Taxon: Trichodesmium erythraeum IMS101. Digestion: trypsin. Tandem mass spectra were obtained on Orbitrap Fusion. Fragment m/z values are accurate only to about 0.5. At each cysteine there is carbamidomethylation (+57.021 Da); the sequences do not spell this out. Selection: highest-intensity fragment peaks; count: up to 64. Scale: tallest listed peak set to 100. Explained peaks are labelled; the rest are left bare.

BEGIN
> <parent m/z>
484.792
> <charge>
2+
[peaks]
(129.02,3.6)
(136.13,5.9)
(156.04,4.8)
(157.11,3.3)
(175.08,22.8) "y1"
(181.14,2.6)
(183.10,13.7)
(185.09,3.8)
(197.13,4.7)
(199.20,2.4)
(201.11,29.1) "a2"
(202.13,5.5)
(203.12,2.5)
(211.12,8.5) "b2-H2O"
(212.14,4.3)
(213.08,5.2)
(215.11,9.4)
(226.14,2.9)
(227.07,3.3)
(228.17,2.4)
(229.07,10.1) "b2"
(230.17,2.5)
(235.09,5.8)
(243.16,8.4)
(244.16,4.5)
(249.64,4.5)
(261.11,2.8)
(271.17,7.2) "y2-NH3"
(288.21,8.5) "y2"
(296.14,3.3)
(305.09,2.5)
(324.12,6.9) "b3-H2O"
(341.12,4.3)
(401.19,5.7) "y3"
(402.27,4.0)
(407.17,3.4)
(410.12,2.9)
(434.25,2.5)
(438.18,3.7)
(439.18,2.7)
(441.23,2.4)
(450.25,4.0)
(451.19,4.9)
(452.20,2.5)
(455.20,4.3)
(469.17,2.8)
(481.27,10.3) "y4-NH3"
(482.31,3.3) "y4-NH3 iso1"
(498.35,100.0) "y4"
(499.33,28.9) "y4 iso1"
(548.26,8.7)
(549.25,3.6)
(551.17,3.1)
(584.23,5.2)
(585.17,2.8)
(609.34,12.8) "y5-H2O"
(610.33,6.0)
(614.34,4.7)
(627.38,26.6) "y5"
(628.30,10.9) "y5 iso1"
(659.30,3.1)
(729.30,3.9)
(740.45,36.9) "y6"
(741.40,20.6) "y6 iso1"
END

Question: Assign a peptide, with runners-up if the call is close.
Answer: EVIEPLLR
Confidence in the match: high

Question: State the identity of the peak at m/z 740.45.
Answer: At m/z 740.45: y6, corresponding to the last 6 residues (IEPLLR), charge 1+.

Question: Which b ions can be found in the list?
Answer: b2.

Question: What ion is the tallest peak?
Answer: The peak at m/z 498.35 is assigned to y4, which represents the last 4 residues (PLLR), charge 1+.

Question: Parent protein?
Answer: Uncharacterized protein (Tery_1364, Q115Z8), residues 170 to 177.